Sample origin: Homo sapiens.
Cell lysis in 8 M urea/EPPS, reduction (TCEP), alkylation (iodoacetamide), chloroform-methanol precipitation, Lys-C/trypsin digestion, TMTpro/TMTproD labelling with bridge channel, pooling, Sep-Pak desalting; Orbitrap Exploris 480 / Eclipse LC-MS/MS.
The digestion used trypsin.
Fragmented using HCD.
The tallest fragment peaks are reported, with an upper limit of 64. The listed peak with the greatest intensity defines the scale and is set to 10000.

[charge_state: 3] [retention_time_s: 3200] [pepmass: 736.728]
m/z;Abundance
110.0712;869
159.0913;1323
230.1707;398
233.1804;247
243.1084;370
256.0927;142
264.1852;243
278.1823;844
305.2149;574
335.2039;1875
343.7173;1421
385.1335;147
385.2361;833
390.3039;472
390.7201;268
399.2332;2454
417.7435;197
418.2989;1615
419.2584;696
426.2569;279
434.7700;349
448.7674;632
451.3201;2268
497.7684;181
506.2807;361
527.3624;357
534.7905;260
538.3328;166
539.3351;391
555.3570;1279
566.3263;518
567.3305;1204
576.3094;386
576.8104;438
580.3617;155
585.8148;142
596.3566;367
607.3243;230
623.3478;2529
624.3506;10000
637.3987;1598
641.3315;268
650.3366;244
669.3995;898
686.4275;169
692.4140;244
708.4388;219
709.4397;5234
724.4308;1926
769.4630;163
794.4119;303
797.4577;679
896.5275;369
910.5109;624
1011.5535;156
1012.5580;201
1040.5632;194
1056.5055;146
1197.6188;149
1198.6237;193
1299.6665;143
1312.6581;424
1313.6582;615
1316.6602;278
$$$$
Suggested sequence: (+304.21)-LHNQVN(+0.98)GTEWSWK(+304.21) (confidence 0.99)
Modified residues: a TMTpro tag on the N-terminus, deamidation on N6 and a TMTpro tag on K13
Chemical formula: C88[13C]14H152N22[15N]4O28
Monoisotopic mass: 2207.1620 Da
Explained intensity: 47%
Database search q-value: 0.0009
Taxon: Homo sapiens
Explained peaks:
* 399.2332 = b4++
* 451.3201 = y1+
* 724.4308 = y3+
* 335.2039 = b3++
* 418.2989 = b1+
* 637.3987 = y2+
* 159.0913 = imm W
* 555.3570 = b2+
* 669.3995 = b3+
* 110.0712 = imm H
* 278.1823 = b2++
* 797.4577 = b4+
* 448.7674 = b5++
* 910.5109 = y4+
* 1313.6582 = y8+ isotope
* 305.2149 = whole tag
* 390.3039 = a1+
* 576.8104 = b8-H2O++ isotope
* 1312.6581 = y8+
* 576.3094 = b8-H2O++
* 243.1084 = internal-NQ
* 896.5275 = b5+
* 506.2807 = b6++
* 527.3624 = a2+
* 390.7201 = b4-NH3++
* 534.7905 = b7++
* 1198.6237 = y7+ isotope
* 497.7684 = b6-NH3++
* 769.4630 = a4+
* 1011.5535 = b6+
* 1197.6188 = y7+